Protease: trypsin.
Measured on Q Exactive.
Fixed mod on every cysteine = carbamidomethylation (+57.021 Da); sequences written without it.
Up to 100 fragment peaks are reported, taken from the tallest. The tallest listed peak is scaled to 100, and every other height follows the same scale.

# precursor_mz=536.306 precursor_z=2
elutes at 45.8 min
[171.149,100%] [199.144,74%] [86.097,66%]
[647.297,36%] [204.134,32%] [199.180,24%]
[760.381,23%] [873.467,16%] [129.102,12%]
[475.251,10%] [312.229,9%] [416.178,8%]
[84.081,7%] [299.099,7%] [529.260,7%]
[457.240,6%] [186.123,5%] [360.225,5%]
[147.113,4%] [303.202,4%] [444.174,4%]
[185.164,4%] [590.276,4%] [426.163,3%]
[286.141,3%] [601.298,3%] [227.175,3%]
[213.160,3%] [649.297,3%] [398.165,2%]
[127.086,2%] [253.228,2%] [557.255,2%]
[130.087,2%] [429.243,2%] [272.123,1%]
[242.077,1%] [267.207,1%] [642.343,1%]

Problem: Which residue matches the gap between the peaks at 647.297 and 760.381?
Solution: Observed 113.084, residue mass 113.084, matched to leucine or isoleucine (L/I).

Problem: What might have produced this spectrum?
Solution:
* VVLIGDS[Formyl]GVGK (probable)

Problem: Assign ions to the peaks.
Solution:
171.149	a2
199.144	b2
86.097	imm L/I
647.297	y7
204.134	y2
199.180	internal LI-28
760.381	y8
873.467	y9
129.102	y1-18
475.251	y5
312.229	b3
84.081	imm K-17
457.240	y5-18
186.123	y2-18
360.225	y4
147.113	y1
303.202	y3
185.164	internal VL-28
590.276	y6
286.141	internal IGD
227.175	internal LI
213.160	internal VL
130.087	y1-17
272.123	internal S[Formyl]GV

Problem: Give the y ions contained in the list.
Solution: y1, y2, y3, y4, y5, y6, y7, y8 and y9.